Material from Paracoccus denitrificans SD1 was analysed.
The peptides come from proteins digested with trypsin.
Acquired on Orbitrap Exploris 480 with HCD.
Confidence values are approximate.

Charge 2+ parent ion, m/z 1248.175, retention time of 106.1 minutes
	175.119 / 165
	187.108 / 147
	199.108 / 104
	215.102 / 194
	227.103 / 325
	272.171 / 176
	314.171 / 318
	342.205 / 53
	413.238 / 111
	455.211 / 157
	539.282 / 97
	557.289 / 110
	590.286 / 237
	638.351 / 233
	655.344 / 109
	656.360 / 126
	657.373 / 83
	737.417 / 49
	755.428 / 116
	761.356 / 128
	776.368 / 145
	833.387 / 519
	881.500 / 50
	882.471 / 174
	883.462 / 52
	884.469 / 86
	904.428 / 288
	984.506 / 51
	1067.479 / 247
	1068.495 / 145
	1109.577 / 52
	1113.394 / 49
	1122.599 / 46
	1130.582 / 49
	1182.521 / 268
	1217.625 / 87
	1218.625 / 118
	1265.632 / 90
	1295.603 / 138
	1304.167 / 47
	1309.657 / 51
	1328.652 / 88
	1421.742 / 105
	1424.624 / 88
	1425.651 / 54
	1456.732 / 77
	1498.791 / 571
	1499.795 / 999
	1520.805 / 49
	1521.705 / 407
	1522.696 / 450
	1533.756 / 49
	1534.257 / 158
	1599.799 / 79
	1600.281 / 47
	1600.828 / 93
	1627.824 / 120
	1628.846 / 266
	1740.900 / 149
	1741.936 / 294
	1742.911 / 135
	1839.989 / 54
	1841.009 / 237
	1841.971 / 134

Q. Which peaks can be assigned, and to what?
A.
y1: 175.12
y2: 272.17
b3: 342.21
b4: 413.24
b6-18: 539.28
b6: 557.29
b7-18: 638.35
b7: 656.36
b8-18: 737.42
b8: 755.43
y8: 882.47
y10: 1130.58
y11: 1217.63
y11 iso1: 1218.63
y14: 1498.79
y14 iso1: 1499.80
y15: 1627.82
y16: 1740.90
b18: 1839.99

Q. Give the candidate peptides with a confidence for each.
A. DIIAGSVVLEPLASFTPEGEVVPR
Reliability: high, 99%